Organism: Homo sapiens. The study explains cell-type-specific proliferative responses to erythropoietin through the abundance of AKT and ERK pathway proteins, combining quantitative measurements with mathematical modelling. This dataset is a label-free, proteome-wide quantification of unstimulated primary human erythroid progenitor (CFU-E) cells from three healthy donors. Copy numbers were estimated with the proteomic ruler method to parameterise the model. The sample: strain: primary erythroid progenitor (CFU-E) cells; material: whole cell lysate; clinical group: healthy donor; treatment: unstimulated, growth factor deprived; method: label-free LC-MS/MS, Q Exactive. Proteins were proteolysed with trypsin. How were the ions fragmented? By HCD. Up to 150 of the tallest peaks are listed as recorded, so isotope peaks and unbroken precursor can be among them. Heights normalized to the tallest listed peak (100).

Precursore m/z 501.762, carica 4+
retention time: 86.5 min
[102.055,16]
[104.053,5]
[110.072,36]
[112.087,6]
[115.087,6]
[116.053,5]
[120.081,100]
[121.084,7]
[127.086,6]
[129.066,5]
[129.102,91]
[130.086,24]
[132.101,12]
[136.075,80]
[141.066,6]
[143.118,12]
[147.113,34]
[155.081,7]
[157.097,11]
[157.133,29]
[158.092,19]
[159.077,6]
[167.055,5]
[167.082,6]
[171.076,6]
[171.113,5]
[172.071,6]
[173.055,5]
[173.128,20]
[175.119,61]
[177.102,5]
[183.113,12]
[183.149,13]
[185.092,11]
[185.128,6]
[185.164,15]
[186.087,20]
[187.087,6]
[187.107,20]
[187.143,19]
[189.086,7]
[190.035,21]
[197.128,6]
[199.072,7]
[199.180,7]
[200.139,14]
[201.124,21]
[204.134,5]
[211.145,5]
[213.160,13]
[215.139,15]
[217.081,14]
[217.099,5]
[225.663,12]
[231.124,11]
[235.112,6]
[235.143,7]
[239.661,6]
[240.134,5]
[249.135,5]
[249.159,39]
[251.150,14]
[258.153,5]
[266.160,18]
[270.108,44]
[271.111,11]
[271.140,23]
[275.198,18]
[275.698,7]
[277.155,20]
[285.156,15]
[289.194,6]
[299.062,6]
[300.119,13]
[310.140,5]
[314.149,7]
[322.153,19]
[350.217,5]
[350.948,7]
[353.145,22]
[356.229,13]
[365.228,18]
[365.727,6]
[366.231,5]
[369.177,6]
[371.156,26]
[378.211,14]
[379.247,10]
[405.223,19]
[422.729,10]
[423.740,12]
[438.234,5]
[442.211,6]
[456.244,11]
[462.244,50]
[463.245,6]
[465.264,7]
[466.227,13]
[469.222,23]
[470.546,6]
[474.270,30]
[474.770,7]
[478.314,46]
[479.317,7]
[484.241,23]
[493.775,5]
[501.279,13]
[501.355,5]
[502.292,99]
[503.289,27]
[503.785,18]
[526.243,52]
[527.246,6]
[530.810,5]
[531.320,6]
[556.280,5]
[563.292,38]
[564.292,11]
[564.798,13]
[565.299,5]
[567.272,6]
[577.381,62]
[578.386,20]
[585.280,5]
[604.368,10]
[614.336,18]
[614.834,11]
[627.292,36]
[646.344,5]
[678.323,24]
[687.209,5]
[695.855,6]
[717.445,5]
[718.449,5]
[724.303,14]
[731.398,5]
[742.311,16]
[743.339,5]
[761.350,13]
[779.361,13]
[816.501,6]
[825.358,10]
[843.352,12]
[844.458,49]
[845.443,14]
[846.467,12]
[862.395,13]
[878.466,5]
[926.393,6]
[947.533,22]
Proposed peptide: KHLVVPGDTITTDTGFM(ox)R
Confidence: almost certain, 99%
PTMs: oxidation on M17 | Formula: C87H142N24O28S | Theoretical neutral mass: 2003.0146 Da | Bonds covered: 13 of 17 | Protein match: Exosome complex component RRP4 (EXOSC2, Q13868) | Residues: 24-41 | Order not shown by the fragments: K1-H2, P6-D8
Assignments: 104.053: M immonium, 110.072: H immonium, 112.087: R-NH3 immonium, 120.081: F immonium, 121.084: F immonium iso1, 127.086: b3+++, 158.092: y1-NH3, 175.119: y1, 235.112: y3++, 239.661: b4++, 249.135: b2-NH3, 266.160: b2, 270.108: internal PGD, 271.111: internal PGD iso1, 289.194: b5++, 314.149: y5++, 322.153: y2, 350.217: internal HLV, 369.177: internal VPGD, 371.156: internal PGDT, 379.247: b3, 405.223: y3-CH4SO, 423.740: b8++, 462.244: y4-CH4SO, 463.245: y4-CH4SO iso1, 465.264: b9-H2O++, 469.222: y3, 474.270: b9++, 474.770: b9++ iso1, 478.314: b4, 479.317: b4 iso1, 484.241: internal PGDTI, 526.243: y4, 527.246: y4 iso1, 530.810: b10++, 563.292: y5-CH4SO, 564.292: y5-CH4SO iso1, 565.299: y5-CH4SO iso2, 577.381: b5, 578.386: b5 iso1, 627.292: y5, 678.323: y6-CH4SO, 724.303: y6-H2O, 742.311: y6, 825.358: y7-H2O, 926.393: y8-H2O, 947.533: b9